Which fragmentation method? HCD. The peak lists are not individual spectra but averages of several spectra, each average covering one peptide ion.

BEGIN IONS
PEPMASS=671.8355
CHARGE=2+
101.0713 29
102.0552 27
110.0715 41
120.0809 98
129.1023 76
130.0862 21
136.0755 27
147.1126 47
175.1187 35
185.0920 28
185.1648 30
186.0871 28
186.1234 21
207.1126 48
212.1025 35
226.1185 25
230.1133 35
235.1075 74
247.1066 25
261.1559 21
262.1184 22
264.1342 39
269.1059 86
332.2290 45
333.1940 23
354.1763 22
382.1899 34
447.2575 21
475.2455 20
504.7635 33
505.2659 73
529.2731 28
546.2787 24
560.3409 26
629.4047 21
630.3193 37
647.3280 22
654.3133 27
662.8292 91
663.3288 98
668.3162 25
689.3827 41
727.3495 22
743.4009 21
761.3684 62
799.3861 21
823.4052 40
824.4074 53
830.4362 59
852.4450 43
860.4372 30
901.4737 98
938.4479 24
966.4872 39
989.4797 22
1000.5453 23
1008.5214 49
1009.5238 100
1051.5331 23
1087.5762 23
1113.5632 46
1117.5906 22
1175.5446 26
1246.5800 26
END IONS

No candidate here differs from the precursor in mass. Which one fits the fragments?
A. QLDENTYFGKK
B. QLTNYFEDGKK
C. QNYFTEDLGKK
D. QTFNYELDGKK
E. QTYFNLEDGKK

Answer: D

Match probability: 99%
Peak annotations:
m/z 101.0713: a1
m/z 102.0552: immonium E
m/z 120.0809: immonium F
m/z 129.1023: y1-18
m/z 130.0862: y1-17
m/z 136.0755: immonium Y
m/z 147.1126: y1
m/z 212.1025: b2-18
m/z 230.1133: b2
m/z 332.2290: y3
m/z 447.2575: y4
m/z 560.3409: y5
m/z 662.8292: p-18^2
m/z 663.3288: p-18^2 isotope
m/z 689.3827: y6
m/z 852.4450: y7
m/z 966.4872: y8
m/z 1113.5632: y9